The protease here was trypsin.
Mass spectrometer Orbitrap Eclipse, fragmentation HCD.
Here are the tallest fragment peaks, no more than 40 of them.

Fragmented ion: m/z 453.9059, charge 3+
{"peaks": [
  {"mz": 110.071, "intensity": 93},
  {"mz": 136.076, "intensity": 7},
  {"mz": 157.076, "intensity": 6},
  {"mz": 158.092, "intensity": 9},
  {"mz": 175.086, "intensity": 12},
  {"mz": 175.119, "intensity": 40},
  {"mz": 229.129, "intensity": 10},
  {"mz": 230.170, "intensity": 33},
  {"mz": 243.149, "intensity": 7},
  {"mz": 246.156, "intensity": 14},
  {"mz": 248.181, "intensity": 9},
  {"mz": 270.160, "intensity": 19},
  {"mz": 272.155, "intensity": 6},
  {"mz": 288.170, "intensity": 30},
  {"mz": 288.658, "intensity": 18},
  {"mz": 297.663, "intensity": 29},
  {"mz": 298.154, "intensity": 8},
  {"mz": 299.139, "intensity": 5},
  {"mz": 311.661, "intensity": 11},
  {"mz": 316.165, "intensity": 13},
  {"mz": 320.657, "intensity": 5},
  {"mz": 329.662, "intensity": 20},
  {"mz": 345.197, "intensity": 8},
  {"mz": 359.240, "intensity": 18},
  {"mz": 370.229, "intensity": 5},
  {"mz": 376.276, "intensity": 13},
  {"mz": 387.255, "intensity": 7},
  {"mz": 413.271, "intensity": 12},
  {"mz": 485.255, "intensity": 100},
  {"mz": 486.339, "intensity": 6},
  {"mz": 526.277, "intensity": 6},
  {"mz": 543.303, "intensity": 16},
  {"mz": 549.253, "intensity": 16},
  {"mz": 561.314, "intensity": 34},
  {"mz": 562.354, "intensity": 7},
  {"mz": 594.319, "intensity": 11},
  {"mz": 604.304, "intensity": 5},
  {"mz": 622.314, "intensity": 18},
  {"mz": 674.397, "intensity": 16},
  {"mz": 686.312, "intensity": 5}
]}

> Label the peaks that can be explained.
  175.119 y1
  246.156 y2
  359.240 y3
  561.314 y4
  674.397 y5
  549.253 b3
  686.312 b4
  158.092 y1-NH3
  229.129 y2-NH3
  543.303 y4-H2O
  370.229 b2-CH4SO
  485.255 b3-CH4SO
  622.314 b4-CH4SO
  110.071 imm. H
  230.170 tag ion

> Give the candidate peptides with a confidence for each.
1) (tmt)-M(ox)GDHLW(ox)IAR: 90%

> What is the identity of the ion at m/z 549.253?
m/z 549.253, ion b3, the first 3 residues (MGD), charge 1+.

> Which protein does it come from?
Glutamine synthetase (Glul, P15105), residues 214 to 222.

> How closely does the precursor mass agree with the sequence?
The theoretical value, m/z 453.9062, yields a relative error of -0.7 ppm.

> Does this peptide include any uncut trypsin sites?
No site was missed.